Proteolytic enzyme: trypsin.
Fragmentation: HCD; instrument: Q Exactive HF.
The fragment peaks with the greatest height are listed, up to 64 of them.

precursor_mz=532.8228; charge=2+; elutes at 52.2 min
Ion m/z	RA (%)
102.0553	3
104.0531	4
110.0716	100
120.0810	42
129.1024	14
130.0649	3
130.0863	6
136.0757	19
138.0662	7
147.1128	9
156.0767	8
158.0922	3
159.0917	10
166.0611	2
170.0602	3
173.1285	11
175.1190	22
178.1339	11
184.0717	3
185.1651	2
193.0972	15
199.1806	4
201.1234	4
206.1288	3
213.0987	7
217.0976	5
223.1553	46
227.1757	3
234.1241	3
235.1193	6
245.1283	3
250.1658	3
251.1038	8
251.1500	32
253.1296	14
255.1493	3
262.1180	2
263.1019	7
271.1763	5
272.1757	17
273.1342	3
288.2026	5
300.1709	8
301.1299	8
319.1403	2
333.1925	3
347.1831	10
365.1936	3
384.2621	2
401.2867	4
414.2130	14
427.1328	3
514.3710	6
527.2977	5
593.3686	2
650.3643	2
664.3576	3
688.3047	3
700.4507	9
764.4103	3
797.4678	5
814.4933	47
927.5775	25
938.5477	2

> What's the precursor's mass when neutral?
1063.631 Da, calculated as (m/z − 1.00728) × 2.

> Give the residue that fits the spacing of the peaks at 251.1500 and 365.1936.
The gap amounts to 114.0436; the matching residue is asparagine (N) at residue mass 114.0429.

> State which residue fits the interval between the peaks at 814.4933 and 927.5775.
A difference of 113.0842 is observed; it matches leucine or isoleucine (L/I), residue mass 113.0841.

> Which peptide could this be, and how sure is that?
1) HLNWLIIR, probability 0.99

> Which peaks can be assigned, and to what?
  110.07 immonium H
  814.49 y6
  223.16 a2
  251.15 b2
  927.58 y7
  175.12 y1
  272.18 int. WL-CO
  414.21 int. LNW
  159.09 immonium W
  347.18 b3-H2O
  700.45 y5
  301.13 int. NW
  300.17 int. WL
  514.37 y4
  288.20 y2
  527.30 int. LNWL
  271.18 y2-NH3
  797.47 y6-NH3
  401.29 y3
  199.18 int. LI-CO
  273.13 int. NW-CO
  227.18 int. LI
  158.09 y1-NH3
  664.36 b5
  365.19 b3
  384.26 y3-NH3

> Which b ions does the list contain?
b2, b3 and b5.

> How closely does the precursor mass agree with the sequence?
We calculate m/z 532.8218, so the error is +1.8 ppm.

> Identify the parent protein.
Large ribosomal subunit protein eL28 (RpL28, Q9VZS5), residues 6 to 13 (shared; other genes: 1).